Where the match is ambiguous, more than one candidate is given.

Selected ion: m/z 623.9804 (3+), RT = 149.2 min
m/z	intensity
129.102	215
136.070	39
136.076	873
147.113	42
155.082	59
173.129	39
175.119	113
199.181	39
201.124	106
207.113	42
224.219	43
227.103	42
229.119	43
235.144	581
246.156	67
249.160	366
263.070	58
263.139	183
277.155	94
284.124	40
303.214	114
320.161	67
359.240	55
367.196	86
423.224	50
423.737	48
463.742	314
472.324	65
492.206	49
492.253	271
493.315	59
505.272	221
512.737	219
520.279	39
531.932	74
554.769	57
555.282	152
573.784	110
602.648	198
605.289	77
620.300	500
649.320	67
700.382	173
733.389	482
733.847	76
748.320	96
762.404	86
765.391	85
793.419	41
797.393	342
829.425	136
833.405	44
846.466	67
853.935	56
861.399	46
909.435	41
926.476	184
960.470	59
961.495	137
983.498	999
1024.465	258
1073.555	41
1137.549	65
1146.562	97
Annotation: 147.113 [y1]; 303.214 [y2]; 505.272 [y4]; 620.300 [y5]; 733.389 [y6]; 367.196 [y6++]; 846.466 [y7]; 423.737 [y7++]; 961.495 [y8]; 554.769 [y9++]; 797.393 [y13++]; 531.932 [y13+++]; 853.935 [y14++]; 277.155 [b2]; 520.279 [b4]; 649.320 [b5]; 762.404 [b6]; 909.435 [b7]; 1024.465 [b8]; 512.737 [b8++]; 1137.549 [b9]; 129.102 [y1-H2O]; 765.391 [y13-CH4SO++]; 960.470 [b8-CH4SO]; 1073.555 [b9-CH4SO]; 249.160 [a2]; 602.648 [precursor-CH4SO+++]; 201.124 [int DI-CO]; 229.119 [int DI]; 263.070 [int M[Oxidation]D]; 136.076 [Y immonium]
Rank 1: YLKDEIM[Oxidation]DIIDSDRK (0.99)
Elemental formula: C80H132N20O29S
Precursor error: +0.2 ppm
Cleavages seen: 12 of 14
Stretches of unproven order: K3-D4, S12-D13
Likely co-fragmented peptide: VYGPEC[Nethylmaleimide]LIAR (2+, m/z 623.32): 175.119 [y1]; 246.156 [y2]; 263.139 [b2]; 320.161 [b3]; 359.240 [y3]; 472.324 [y4]; 700.382 [y5]; 829.425 [y6]; 926.476 [y7]; 983.498 [y8]; 1146.562 [y9]

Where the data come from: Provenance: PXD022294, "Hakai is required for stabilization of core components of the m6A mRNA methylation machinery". Sample species: Drosophila melanogaster. The proteins were cleaved with trypsin. Acquired on Q Exactive Plus with HCD.